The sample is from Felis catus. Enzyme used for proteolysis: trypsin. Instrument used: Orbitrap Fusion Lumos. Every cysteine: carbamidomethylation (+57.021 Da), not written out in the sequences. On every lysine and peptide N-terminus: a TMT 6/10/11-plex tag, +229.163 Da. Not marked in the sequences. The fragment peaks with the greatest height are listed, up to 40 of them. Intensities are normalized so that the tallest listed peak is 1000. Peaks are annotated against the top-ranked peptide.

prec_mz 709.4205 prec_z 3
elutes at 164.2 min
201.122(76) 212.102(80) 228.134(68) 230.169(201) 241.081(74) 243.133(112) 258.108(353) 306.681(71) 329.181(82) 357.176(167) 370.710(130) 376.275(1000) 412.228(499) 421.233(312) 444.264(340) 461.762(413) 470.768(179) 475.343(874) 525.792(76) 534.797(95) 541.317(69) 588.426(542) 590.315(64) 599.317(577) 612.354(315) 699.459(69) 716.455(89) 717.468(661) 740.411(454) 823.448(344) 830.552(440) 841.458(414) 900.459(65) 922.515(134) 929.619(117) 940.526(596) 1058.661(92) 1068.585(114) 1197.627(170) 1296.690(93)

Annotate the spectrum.
mz,ion
376.275,y1+ +K
475.343,y2+ +V
588.426,y3+ +L
717.468,y4+ +E
830.552,y5+ +L
929.619,y6+ +V
1058.661,y7+ +E
444.264,b2+ +VD
541.317,b3+ +P
612.354,b4+ +A
740.411,b5+ +Q
841.458,b6+ +T
940.526,b7+ +V
1068.585,b8+ +Q
1197.627,b9+ +E
1296.690,b10+ +V
699.459,y4-H2O+
823.448,b6-H2O+
922.515,b7-H2O+
201.122,internal TV
228.134,internal VQ
243.133,internal LE
258.108,internal QE
329.181,internal QTV
357.176,internal VQE
230.169,cleaved tag

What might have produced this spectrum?
VDPAQTVQEVLELVK - 99%

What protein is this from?
Peptidase M20 dimerisation domain-containing protein (PM20D1, A0ABI7XTH0), residues 365 to 379.

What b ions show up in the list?
b2, b3, b4, b5, b6, b7, b8, b9 and b10.